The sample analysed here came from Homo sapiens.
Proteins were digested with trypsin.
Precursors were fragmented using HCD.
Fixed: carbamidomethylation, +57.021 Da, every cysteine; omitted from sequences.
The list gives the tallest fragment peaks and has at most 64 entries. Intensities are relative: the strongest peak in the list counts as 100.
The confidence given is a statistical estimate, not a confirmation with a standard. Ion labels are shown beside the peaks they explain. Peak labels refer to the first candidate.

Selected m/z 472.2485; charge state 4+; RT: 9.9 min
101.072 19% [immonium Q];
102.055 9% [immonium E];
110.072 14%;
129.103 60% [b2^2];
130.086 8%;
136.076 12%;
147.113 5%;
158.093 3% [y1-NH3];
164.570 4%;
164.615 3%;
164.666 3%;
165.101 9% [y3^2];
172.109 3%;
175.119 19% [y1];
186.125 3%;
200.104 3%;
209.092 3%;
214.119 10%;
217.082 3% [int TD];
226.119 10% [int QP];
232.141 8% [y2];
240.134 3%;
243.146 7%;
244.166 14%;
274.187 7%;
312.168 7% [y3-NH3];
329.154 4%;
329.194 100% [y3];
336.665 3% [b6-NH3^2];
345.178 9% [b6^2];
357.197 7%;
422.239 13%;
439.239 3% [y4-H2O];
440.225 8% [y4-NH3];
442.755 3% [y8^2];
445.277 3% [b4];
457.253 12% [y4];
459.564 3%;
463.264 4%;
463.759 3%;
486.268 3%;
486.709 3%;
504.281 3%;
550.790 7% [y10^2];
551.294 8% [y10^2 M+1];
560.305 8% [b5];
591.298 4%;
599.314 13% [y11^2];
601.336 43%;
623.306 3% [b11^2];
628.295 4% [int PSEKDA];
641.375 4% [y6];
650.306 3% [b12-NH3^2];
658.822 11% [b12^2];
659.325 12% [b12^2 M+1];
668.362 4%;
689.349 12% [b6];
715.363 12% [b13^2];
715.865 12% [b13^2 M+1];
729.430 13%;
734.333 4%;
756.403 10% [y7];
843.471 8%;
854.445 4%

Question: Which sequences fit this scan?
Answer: KKSTDEPSEKDALQPGR (prob. 99%)
Probable second peptide in the scan: VNKPPYPK (2+, m/z 471.78): y1 147.113, b2 214.119, y2 244.166, y4 504.281, y5 601.336, y6 729.430, y7 843.471